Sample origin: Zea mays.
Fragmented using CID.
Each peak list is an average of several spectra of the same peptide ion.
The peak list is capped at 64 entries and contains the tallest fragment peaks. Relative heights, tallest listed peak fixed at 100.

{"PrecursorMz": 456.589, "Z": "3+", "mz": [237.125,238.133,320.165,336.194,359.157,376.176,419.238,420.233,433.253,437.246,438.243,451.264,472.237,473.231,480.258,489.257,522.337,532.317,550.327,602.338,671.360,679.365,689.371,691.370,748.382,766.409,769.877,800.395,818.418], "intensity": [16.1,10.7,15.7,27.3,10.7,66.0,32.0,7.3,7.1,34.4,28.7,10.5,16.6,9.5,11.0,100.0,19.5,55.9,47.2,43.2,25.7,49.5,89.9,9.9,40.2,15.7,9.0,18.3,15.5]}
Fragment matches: 237.13 b2; 336.19 b3; 359.16 y3-NH3; 376.18 y3; 419.24 b4-H2O; 420.23 b4-H2O isotope; 437.25 b4; 451.26 internal HVTL; 472.24 y4-NH3; 489.26 y4; 522.34 a5; 532.32 b5-H2O; 550.33 b5; 602.34 y5; 671.36 y6-H2O; 679.37 b6; 689.37 y6; 748.38 b7-H2O; 766.41 b7; 800.40 y7-H2O; 818.42 y7
Sequences that fit: {"VHVTLESLLNDK": "very high, 99%"}
Formula: C60H102N16O20
Bond coverage: 8 of 11